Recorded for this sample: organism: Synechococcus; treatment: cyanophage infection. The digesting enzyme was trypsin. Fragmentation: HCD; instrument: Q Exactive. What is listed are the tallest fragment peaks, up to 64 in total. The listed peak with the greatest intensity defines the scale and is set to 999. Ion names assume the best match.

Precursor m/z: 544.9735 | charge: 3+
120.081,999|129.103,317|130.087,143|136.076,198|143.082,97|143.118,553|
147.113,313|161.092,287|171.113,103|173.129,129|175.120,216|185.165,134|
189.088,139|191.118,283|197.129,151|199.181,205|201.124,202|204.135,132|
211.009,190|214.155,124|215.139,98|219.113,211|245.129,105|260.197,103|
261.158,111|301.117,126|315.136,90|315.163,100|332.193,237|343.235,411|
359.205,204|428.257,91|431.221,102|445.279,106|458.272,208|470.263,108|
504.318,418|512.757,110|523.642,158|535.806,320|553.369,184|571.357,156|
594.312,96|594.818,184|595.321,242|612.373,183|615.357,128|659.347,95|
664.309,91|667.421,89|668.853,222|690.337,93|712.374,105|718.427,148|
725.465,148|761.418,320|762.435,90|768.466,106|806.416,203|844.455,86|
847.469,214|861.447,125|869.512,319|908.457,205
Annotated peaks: 147.113 y1; 260.197 y2; 204.135 y3^2+; 504.318 y4; 761.418 y6; 908.457 y7; 171.113 b1; 428.257 b3; 612.373 b5; 725.465 b6; 129.103 y1-H2O; 130.087 y1-NH3; 615.357 y5-NH3; 844.455 y7-CH4SO; 594.818 y10-NH3^2+; 659.347 y11-NH3^2+; 143.118 a1; 523.642 parent-CH4SO^3+; 120.081 F immonium; 595.321 y10-NH3^2+ isotope
Rank 1: [Carbamidomethyl]-LKELALM[Oxidation]EQPFIK, 0.80; LK[Carbamidomethyl]ELALM[Oxidation]EQPFIK, 0.05
Measured neutral mass: 1631.899 Da